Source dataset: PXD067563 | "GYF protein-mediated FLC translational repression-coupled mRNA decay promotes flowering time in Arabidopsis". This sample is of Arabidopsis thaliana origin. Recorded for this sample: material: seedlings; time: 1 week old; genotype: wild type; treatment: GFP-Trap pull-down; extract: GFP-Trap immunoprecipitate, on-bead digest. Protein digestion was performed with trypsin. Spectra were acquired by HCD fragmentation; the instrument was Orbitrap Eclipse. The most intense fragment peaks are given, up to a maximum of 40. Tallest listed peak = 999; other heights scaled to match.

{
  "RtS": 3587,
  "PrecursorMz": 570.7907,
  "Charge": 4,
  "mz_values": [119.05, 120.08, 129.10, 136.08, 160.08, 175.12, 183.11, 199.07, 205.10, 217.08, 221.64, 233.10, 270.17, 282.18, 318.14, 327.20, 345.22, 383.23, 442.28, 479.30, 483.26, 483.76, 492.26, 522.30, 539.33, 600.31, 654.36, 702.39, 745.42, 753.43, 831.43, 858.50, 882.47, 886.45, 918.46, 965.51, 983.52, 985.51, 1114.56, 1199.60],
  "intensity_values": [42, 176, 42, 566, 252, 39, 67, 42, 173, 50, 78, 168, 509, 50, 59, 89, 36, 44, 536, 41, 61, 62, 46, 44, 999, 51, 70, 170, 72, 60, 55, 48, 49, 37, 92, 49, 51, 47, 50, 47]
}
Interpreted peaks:
Imm-F 120.08
Imm-Y 136.08
y1 175.12
internal SE-18 199.07
a2 205.10
internal SE 217.08
y4^2 221.64
b2 233.10
y5^2 270.17
internal PTK 327.20
y3 345.22
y4 442.28
y5-17 522.30
y5 539.33
internal PTKPMV 654.36
y6 702.39
y7 831.43
b8 886.45
y8 918.46
b9 985.51
b10 1114.56
Best hit: MTPTKPMVVETFSEYPPLGR
Conf.: very strong
Elemental formula: C103H162N24O30S2; Error: +0.3 ppm